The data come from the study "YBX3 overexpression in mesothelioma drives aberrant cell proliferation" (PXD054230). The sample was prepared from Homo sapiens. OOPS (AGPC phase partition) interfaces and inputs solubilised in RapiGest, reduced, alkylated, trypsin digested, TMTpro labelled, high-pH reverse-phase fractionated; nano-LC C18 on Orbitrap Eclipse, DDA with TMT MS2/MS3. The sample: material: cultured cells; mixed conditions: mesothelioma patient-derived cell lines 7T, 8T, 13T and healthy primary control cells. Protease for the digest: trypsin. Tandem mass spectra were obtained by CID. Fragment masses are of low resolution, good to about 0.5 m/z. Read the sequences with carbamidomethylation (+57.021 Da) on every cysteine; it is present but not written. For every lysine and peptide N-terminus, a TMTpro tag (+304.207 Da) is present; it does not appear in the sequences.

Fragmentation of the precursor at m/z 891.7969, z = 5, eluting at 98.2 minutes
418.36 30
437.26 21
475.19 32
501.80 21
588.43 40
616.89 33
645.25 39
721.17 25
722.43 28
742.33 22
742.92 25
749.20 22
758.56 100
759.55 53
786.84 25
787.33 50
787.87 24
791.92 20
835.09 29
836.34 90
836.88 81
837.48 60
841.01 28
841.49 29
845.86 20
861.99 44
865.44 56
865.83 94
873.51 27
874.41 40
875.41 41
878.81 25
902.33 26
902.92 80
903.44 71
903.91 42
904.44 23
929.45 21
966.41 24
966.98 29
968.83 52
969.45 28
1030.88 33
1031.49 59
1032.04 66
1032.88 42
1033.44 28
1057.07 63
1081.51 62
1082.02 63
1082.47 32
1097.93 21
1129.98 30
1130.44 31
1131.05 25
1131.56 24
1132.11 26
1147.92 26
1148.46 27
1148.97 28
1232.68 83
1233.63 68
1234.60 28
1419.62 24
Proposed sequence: LGLGIDEDDPTADDTSAAVTEEMPPLEGDDDTSRMEEVD, very likely, 90%
Calculated monoisotopic mass: 4453.9597 Da | Precursor mass error: -2.6 ppm | Share of listed intensity explained: 27% | Protein's organism: Homo sapiens | Neutral mass: 4453.948 Da
Fragment matches: 865.44: y7, 966.41: y8, 1081.51: y9, 902.92: y16++, 1097.93: y19++, 1148.46: y20++, 418.36: b1, 588.43: b3, 758.56: b5, 873.51: b6, 501.80: b7++, 1232.68: b9, 759.55: b5 M+1, 1233.63: b9 M+1